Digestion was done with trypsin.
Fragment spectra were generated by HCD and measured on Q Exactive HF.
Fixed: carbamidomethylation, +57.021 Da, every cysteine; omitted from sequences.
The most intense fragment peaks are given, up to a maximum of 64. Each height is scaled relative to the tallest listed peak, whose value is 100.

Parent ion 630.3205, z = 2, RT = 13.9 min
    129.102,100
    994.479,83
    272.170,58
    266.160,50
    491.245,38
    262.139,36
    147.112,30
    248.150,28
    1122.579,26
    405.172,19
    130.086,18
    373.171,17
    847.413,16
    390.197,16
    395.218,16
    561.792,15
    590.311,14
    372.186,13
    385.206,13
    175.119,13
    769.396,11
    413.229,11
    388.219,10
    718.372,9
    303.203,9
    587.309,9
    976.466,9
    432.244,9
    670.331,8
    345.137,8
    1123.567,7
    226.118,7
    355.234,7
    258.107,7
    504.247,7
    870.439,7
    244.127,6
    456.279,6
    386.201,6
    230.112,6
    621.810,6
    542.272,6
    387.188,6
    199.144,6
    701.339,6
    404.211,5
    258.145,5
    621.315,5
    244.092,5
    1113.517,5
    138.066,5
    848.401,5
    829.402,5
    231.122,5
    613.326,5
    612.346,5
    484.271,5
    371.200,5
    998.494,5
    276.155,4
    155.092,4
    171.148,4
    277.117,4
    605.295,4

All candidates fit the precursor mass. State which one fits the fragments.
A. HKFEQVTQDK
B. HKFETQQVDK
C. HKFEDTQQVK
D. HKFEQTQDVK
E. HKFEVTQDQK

Answer: A (HKFEQVTQDK).

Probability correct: 0.99
Labelled peaks: 129.102 [y_1-18], 994.479 [y_8], 266.160 [b_2], 491.245 [y_4], 262.139 [y_2], 147.112 [y_1], 248.150 [b_2-18], 1122.579 [y_9], 405.172 [int. FEQ], 130.086 [y_1-17], 373.171 [y_3-17], 847.413 [y_7], 390.197 [y_3], 395.218 [b_3-18], 561.792 [y_9^2+], 590.311 [y_5], 372.186 [y_3-18], 385.206 [b_6^2+], 769.396 [b_6], 413.229 [b_3], 718.372 [y_6], 976.466 [y_8-18], 670.331 [b_5], 345.137 [int. TQD], 258.107 [int. EQ], 504.247 [int. FEQV], 870.439 [b_7], 244.127 [y_2-18], 230.112 [int. TQ], 621.810 [prec-17^2+], 542.272 [b_4], 701.339 [y_6-17], 621.315 [prec-18^2+], 244.092 [int. QD], 1113.517 [b_9], 829.402 [y_7-18], 998.494 [b_8], 277.117 [int. FE]